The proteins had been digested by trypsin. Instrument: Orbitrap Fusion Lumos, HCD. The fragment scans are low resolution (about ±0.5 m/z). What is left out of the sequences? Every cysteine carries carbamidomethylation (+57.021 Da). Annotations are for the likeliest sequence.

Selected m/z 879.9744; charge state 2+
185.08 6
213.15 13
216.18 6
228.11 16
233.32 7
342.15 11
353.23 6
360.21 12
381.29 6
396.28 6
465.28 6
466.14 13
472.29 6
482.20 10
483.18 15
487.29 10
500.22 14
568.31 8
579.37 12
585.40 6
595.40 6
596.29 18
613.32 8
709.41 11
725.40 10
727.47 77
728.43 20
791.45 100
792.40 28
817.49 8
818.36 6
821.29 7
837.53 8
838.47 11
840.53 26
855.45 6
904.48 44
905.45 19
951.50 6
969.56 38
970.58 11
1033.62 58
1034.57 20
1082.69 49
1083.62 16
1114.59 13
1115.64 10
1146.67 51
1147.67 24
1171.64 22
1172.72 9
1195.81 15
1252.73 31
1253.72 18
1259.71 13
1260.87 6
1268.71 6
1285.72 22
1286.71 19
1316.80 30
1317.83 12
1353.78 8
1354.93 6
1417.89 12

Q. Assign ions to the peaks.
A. y7 at 791.45, y8 +I at 904.48, y9 +E at 1033.62, y10 +L at 1146.67, y11 +L at 1259.71, y12 +G at 1316.80, y13 +T at 1417.89, b2 +IN at 228.11, b3 +N at 342.15, b5 +TG at 500.22, b6 +L at 613.32, b8 +LE at 855.45, b5-H2O at 482.20, b5-NH3 at 483.18, b6-H2O at 595.40, b6-NH3 at 596.29, b7-NH3 at 709.41, b8-H2O at 837.53, b8-NH3 at 838.47, b9-NH3 at 951.50, b12-NH3 at 1252.73, b13-NH3 at 1353.78, a6 at 585.40, y7 isotope at 792.40, y8 isotope at 905.45, y9 isotope at 1034.57, y10 isotope at 1147.67, b12-NH3 isotope at 1253.72, y11 isotope at 1260.87, y12 isotope at 1317.83, b13-NH3 isotope at 1354.93

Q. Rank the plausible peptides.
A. INNTGLLEIPM(+15.99)GTTLR (prob. 99%)

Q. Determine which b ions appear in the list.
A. b2, b3, b5, b6 and b8.

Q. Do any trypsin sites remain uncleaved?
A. None.